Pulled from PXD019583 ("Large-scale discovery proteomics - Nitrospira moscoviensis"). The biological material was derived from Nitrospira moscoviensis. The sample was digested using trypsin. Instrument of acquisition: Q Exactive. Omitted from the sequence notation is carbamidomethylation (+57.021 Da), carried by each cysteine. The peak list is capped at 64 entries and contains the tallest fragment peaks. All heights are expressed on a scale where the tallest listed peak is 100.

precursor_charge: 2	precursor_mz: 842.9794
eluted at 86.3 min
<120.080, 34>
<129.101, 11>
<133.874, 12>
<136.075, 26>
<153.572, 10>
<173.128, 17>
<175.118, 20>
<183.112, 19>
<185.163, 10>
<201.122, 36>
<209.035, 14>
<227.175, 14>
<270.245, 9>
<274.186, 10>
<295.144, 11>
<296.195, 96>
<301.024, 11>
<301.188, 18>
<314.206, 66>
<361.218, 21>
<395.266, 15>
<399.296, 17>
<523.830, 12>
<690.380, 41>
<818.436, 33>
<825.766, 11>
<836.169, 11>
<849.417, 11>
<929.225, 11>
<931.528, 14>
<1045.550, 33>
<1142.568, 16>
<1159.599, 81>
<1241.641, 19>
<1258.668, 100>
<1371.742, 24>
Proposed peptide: LSLIVNNLQSLESVR (confidence 99%)
Modifications: none; Elemental formula: C73H129N21O24; Theoretical neutral mass: 1683.9519 Da; Share of listed intensity explained: 71%; Backbone bonds with an ion: 10 of 14; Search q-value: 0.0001; From protein: DUF86 domain-containing protein (NITMOv2_2742, A0A0K2GEW4); Position in protein: 13-27; Residues whose order the peaks leave open: L1-S2, N7-L8, S10-E12
Fragment annotation:
y11 1258.668
b3-H2O 296.195
y10 1159.599
b3 314.206
y6 690.380
b2 201.122
y9 1045.550
y7 818.436
y12 1371.742
y3 361.218
y1 175.118
b2-H2O 183.112
y11-NH3 1241.641
a2 173.128
y10-NH3 1142.568
int LI 227.175
y2 274.186